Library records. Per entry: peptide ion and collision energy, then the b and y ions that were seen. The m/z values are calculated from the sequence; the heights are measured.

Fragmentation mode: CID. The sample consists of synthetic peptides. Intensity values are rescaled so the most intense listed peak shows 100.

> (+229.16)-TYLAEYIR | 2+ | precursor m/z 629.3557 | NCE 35
BEGIN PEAKS
288.203   2.00 [y2+]
331.218   14.00 [b1+]
451.266   68.99 [y3+]
494.281   17.00 [b2+]
580.309   7.00 [y4+]
607.365   68.02 [b3+]
651.346   14.00 [y5+]
678.402   22.00 [b4+]
764.430   15.00 [y6+]
807.445   100.00 [b5+]
927.493   33.01 [y7+]
970.508   52.98 [b6+]
1083.592   27.00 [b7+]
END PEAKS

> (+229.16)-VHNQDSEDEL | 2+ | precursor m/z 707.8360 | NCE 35
BEGIN PEAKS
329.239   2.00 [b1+]
412.217   6.00 [b5++]
455.733   4.00 [b6++]
466.298   8.00 [b2+]
520.254   12.00 [b7++]
577.767   62.99 [b8++]
580.340   4.00 [b3+]
592.246   2.00 [y5+]
642.289   100.00 [b9++]
823.426   10.00 [b5+]
835.332   1.00 [y7+]
910.458   4.00 [b6+]
949.375   2.00 [y8+]
1039.501   5.00 [b7+]
1086.433   1.00 [y9+]
1154.528   3.00 [b8+]
END PEAKS

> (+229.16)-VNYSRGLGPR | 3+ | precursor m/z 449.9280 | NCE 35
BEGIN PEAKS
175.119   12.24 [y1+]
272.172   6.12 [y2+]
328.204   4.08 [y6++]
329.239   53.08 [b1+]
371.720   8.16 [y7++]
425.243   81.64 [b5++]
442.277   16.32 [y4+]
443.282   34.69 [b2+]
453.753   8.16 [b6++]
499.299   100.00 [y5+]
510.273   67.33 [y9++]
538.806   93.90 [b8++]
587.333   75.49 [b9++]
606.345   36.74 [b3+]
693.377   16.32 [b4+]
END PEAKS

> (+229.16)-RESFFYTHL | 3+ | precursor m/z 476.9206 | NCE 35
BEGIN PEAKS
193.639   1.14 [b1++]
258.161   2.27 [b2++]
269.161   7.95 [y2+]
301.677   1.14 [b3++]
370.208   2.27 [y3+]
375.211   2.27 [b4++]
448.745   9.09 [b5++]
457.724   2.27 [y7++]
530.277   18.18 [b6++]
533.272   3.41 [y4+]
580.801   100.00 [b7++]
649.330   55.66 [b8++]
680.340   3.41 [y5+]
896.483   1.14 [b5+]
1059.546   1.14 [b6+]
1160.594   1.14 [b7+]
END PEAKS

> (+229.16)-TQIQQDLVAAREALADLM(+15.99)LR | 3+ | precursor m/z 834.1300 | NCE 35
BEGIN PEAKS
548.323   15.38 [y4+]
572.361   3.85 [b3+]
700.419   3.85 [b4+]
727.420   3.85 [b11++]
779.443   23.07 [y14++]
791.941   3.85 [b12++]
884.002   3.85 [b14++]
919.520   7.69 [b15++]
943.505   26.93 [b6+]
977.034   100.00 [b16++]
1033.576   7.69 [b17++]
1107.094   3.85 [b18++]
1155.657   3.85 [b8+]
END PEAKS